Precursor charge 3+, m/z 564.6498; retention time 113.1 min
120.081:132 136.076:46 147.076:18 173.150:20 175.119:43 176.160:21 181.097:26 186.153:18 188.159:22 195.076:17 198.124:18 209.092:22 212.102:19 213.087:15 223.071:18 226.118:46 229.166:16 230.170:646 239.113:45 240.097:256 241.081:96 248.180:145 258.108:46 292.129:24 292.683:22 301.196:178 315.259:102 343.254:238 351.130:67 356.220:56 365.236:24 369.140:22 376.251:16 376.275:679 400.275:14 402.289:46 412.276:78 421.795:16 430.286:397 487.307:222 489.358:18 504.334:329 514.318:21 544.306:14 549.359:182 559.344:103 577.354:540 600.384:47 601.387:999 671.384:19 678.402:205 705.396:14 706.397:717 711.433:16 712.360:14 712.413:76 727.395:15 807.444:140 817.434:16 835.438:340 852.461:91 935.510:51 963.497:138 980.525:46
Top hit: [TMT6plex]-LSFEEQQPQK[TMT6plex] (0.99)
Modifications: a TMT 6/10/11-plex tag on the N-terminus and a TMT 6/10/11-plex tag on K10
Precursor mass error: -1.2 ppm
Matched intensity: 85%
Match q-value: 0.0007
Protein match: E3 ubiquitin-protein ligase TRIM56 (TRIM56, Q9BRZ2)
Location: 368-377
Species: Homo sapiens
Order not fixed by the main ion series: none
Peak labels: 120.081 -> Imm-F, 198.124 -> internal QP-CO, 226.118 -> internal QP, 230.170 -> cleaved tag, 240.097 -> internal EQ-H2O, 258.108 -> internal EQ, 292.683 -> y3-NH3^2+, 301.196 -> y3^2+, 315.259 -> a1, 343.254 -> b1, 376.275 -> y1, 402.289 -> a2, 412.276 -> b2-H2O, 430.286 -> b2, 487.307 -> y2-NH3, 504.334 -> y2, 549.359 -> a3, 559.344 -> b3-H2O, 577.354 -> b3, 601.387 -> y3, 678.402 -> a4, 706.397 -> b4, 711.433 -> y4-H2O, 712.413 -> y4-NH3, 807.444 -> a5, 817.434 -> b5-H2O, 835.438 -> b5, 963.497 -> b6

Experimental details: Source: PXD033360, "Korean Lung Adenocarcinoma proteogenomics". Species: Homo sapiens. Sample details: material: lung tissue; clinical group: never-smoker lung adenocarcinoma without EGFR or ALK alteration; extract: tryptic peptides, high-pH reversed-phase fraction, global proteome; fraction: 12. Peptides were generated by digestion with trypsin. Acquisition: HCD on Q Exactive.